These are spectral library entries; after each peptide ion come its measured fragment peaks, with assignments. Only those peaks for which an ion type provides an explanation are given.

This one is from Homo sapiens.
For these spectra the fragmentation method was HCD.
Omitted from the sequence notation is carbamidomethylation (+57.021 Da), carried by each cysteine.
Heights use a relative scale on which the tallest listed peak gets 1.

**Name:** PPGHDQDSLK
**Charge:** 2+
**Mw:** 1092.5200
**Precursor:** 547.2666
mass,Abund,Ion
110.07,0.211,H immonium
129.10,0.872,y1-H2O
130.09,0.972,y1-NH3
147.11,1.000,y1
347.23,0.634,y3
407.17,0.219,int(PGHD)
421.70,0.297,y7^2
496.18,0.195,int(HDQD)
498.74,0.705,y9^2
504.22,0.531,b5
573.28,0.146,y5-NH3
590.32,0.238,y5
705.34,0.271,y6
747.30,0.722,b7
842.40,0.256,y7
899.41,0.423,y8
919.43,0.212,a9
920.44,0.226,a9 13C
947.43,0.233,b9
996.47,0.302,y9
$$$$
Conf.: very strong

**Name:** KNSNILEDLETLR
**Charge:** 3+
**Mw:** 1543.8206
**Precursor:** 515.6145
mass,Abund,Ion
158.09,0.033,y1-NH3
175.12,0.186,y1
187.14,0.029,int(TL-CO)
201.12,0.100,int(DL-CO)
202.08,0.040,int(NS)
215.14,0.095,int(TL)
227.07,0.047,int(ED-H2O)
229.12,0.047,int(DL)
243.13,0.092,int(LE)
245.08,0.053,int(ED)
271.18,0.038,y2-NH3
288.20,0.066,y2
315.17,0.028,int(SNI)
316.12,0.028,int(NSN)
330.17,0.014,b3
340.15,0.039,int(LED-H2O)
358.16,0.068,int(LED)
372.22,0.027,y3-NH3
389.25,0.451,y3
427.19,0.130,b4-NH3
429.21,0.059,int(NSNI)
444.22,0.199,b4
500.28,0.098,y4-H2O
518.29,0.722,y4
529.31,0.126,a5
539.29,0.080,b5-H2O
540.28,0.261,b5-NH3
557.30,1.000,b5
631.38,0.378,y5
642.39,0.034,a6
653.36,0.080,b6-NH3
670.39,0.186,b6
728.40,0.052,y6-H2O
746.40,0.656,y6
799.42,0.061,b7
857.43,0.203,y7-H2O
875.45,0.726,y7
914.46,0.298,b8
970.52,0.015,y8-H2O
988.53,0.085,y8
$$$$
Conf.: very strong